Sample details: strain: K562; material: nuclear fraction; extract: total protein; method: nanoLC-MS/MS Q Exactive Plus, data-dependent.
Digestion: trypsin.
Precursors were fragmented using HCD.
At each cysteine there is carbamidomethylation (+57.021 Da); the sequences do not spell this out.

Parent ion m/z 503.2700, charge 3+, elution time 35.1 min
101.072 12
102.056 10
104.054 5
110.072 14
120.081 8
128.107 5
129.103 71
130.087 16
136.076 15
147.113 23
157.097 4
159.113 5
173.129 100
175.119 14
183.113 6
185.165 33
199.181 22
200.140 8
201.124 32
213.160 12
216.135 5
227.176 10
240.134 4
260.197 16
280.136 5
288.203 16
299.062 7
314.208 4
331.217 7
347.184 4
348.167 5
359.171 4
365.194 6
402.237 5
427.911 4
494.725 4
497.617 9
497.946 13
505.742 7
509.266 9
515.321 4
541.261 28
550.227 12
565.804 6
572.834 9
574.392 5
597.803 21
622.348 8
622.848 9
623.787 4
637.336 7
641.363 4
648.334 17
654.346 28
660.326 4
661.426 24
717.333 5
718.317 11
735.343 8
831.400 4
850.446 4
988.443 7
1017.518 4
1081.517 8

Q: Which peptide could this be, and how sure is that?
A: TVLIACNVKQM(+15.99)SK (99%)

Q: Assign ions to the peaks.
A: 101.072 (immonium Q) | 104.054 (immonium M) | 129.103 (y1-H2O) | 130.087 (y1-NH3) | 147.113 (y1) | 173.129 (a2) | 183.113 (b2-H2O) | 201.124 (b2) | 216.135 (y2-H2O) | 314.208 (b3) | 505.742 (y8 2+) | 509.266 (y9-CH4SO 2+) | 541.261 (y9 2+) | 565.804 (y10-CH4SO 2+) | 597.803 (y10 2+) | 622.348 (y11-CH4SO 2+) | 622.848 (y11-CH4SO 2+ M+1) | 637.336 (y5) | 654.346 (y11 2+) | 850.446 (y7) | 1017.518 (y9-CH4SO) | 1081.517 (y9)

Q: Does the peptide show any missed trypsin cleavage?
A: 1, located after K9.

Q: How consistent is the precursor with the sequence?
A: Using the theoretical m/z of 503.2706, one obtains an error of -1.1 ppm.

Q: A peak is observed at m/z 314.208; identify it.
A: Assignment for m/z 314.208: b3, i.e. the first 3 residues (TVL), charge 1+.

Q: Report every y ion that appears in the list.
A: y1, y5, y7, y8, y9, y10 and y11.